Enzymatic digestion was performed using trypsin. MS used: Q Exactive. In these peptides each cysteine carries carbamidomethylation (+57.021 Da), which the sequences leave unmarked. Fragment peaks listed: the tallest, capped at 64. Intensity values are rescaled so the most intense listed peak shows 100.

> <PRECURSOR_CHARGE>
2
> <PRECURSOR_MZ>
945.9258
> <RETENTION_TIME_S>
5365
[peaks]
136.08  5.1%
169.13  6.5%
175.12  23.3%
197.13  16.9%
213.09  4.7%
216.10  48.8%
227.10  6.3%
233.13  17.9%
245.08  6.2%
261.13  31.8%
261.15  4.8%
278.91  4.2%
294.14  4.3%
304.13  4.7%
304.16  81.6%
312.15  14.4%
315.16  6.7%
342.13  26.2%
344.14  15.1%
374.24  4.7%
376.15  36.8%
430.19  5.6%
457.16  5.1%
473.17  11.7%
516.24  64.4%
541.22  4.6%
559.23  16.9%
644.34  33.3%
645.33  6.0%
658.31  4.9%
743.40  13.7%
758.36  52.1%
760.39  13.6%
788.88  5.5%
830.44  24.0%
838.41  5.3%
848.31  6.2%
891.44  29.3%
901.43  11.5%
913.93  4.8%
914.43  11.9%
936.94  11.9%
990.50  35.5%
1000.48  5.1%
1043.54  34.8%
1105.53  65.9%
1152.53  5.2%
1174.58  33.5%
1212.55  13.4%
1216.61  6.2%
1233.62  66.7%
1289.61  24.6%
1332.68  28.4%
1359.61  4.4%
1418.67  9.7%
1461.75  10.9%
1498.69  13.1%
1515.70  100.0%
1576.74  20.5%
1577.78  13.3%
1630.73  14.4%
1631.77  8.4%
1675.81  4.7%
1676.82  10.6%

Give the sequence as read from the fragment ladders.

Precursor m/z 945.9258 at 2+ works out to 1889.837 Da neutral mass.

Reading the y ions from the C-terminus, with water plus a proton (19.018) as the start:
y1 175.12: +156.10 = R
y2 304.16: +129.04 = E
y4 516.24: +212.08 = a gap, perhaps D + P
y5 644.34: +128.10 = K
y6 743.40: +99.06 = V
y7 830.44: +87.04 = S
y9 1043.54: +213.10 = a gap, perhaps N + V
y10 1174.58: +131.04 = M
y11 1289.61: +115.03 = D
y12 1418.67: +129.06 = E
y14 1630.73: +212.06 = a gap, perhaps D + P
Step from the final y ion to the whole peptide (MH+): 260.11 = a gap, perhaps L/I + M(+15.99), or P + Y

b series, reading in from the N-terminus, initial value a proton (1.007):
b2 261.13: +260.12 = a gap, perhaps L/I + M(+15.99), or P + Y
b3 376.15: +115.02 = D
b 848.31: +472.16 = a gap, not read here

Joining the ladders at b 376.15 and y 1418.67: 97.03 = P

These singly charged ions give only part of the sequence: [260.12 Da]DPEDM[213.10 Da]SVK[212.08 Da]ER.

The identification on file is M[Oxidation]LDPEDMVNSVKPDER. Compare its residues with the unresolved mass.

260.12: M[Oxidation]L, 260.119 by calculation
213.10: VN, 213.111 by calculation
212.08: PD, 212.080 by calculation
The peptide's calculated mass is 1889.850 Da.

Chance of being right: 90%
Peaks accounted for:
y1 175.12
y2 304.16
y4 516.24
y5 644.34
y6 743.40
y7 830.44
y9 1043.54
y10 1174.58
y11 1289.61
y12 1418.67
y13 1515.70
y13++ 758.36
y14 1630.73
b2 261.13
b3 376.15
b7 848.31
y13-NH3 1498.69
b2-CH4SO 197.13
b3-CH4SO 312.15
a2 233.13
precursor-CH4SO++ 913.93
internal-DP 213.09
internal-PE 227.10
internal-ED 245.08
internal-DPE 342.13
internal-DPED 457.16
internal-PEDM 473.17